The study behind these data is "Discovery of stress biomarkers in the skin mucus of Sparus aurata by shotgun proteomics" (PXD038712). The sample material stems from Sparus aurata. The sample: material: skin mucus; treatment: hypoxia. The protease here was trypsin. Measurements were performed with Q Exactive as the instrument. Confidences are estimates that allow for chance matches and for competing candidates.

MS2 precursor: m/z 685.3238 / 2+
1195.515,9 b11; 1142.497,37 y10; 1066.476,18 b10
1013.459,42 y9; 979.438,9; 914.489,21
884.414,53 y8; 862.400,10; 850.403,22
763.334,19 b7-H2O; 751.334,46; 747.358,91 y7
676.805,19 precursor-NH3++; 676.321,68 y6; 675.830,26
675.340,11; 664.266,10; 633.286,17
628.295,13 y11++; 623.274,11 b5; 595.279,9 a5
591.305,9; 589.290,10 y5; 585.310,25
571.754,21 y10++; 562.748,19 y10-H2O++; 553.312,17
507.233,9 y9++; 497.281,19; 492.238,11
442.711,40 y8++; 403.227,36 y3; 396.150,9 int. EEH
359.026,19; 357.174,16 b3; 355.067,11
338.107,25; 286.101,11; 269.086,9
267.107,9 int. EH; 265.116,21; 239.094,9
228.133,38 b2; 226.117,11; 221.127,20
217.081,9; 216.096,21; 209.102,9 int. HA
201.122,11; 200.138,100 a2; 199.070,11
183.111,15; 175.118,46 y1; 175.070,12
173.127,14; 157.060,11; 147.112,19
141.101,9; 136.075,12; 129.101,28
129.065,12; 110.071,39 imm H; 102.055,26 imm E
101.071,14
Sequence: NIEEHASADVER [almost certain]
Modified residues: none
Elemental formula: C55H88N18O23
Calculated mass: 1368.6270 Da
Explained intensity: 58%
Source protein: small monomeric GTPase (RAB8A, A0A671VIY7)
Location: 120-131
Neutral mass: 1368.633 Da